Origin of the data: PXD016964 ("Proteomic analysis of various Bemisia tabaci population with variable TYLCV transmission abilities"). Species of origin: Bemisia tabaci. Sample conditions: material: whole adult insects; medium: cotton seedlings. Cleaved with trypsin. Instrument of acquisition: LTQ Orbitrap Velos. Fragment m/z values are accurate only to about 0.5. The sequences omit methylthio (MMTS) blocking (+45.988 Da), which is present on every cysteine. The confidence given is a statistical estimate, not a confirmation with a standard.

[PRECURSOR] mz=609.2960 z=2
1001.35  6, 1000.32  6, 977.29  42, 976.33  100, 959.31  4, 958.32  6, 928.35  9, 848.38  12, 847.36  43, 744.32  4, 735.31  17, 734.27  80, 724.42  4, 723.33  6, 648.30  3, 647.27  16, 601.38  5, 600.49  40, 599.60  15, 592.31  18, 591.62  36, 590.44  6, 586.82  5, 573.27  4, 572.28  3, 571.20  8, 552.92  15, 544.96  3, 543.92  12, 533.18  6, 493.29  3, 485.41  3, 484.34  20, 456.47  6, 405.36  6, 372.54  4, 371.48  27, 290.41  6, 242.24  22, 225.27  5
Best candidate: IQEISNQDDR
Confidence: 0.90
Elemental formula: C48H80N16O21
Mass error: +7.4 ppm
Matched intensity: 74%
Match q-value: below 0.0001
Taxon: Bemisia tabaci
Ion assignments:
mz,ion
405.36,y3
533.18,y4
647.27,y5
734.27,y6
847.36,y7
976.33,y8
552.92,y9²⁺
242.24,b2
484.34,b4
571.20,b5
928.35,b8
958.32,y8-H2O
543.92,y9-H2O²⁺
225.27,b2-NH3
600.49,p-H2O²⁺
485.41,b4 isotope
572.28,b5 isotope
648.30,y5 isotope
735.31,y6 isotope
848.38,y7 isotope
977.29,y8 isotope